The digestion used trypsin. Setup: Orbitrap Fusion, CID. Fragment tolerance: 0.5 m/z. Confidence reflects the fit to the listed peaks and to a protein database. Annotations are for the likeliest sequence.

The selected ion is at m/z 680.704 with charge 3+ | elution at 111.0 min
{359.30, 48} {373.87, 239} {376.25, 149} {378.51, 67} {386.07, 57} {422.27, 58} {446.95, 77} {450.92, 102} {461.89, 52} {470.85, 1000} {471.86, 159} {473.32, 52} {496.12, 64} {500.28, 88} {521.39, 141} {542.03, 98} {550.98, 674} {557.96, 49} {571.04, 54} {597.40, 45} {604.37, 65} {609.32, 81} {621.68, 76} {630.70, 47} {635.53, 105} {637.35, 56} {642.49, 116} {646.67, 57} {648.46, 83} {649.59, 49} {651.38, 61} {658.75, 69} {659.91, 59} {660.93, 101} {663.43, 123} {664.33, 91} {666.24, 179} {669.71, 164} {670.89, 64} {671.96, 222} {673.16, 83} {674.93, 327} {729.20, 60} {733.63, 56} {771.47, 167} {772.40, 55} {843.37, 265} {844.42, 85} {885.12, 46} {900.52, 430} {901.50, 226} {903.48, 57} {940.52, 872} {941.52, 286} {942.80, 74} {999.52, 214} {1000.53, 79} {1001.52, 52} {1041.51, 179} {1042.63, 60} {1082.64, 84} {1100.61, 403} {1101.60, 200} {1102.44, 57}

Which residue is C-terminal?
Arginine (R).

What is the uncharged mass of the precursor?
2039.090 Da, where the mass equals 3 times (m/z − 1.00728).

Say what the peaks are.
609.32,y5
373.87,y6^2 +H
843.37,y7 +P
422.27,y7^2
940.52,y8 +P
470.85,y8^2
1041.51,y9 +T
521.39,y9^2
571.04,y10^2 +V
635.53,y11^2 +E
359.30,b1 +(tmt)-E
642.49,b4 +LGL
771.47,b5 +E
900.52,b6 +E
450.92,b6^2
999.52,b7 +V
500.28,b7^2
1100.61,b8 +T
550.98,b8^2
542.03,b8-H2O^2
674.93,precursor-H2O^3
772.40,b5 iso1
844.42,y7 iso1
901.50,b6 iso1
941.52,y8 iso1
1000.53,b7 iso1
1042.63,y9 iso1
1101.60,b8 iso1

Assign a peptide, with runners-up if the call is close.
(tmt)-ELGLEEVTPPHGTLYR, 0.99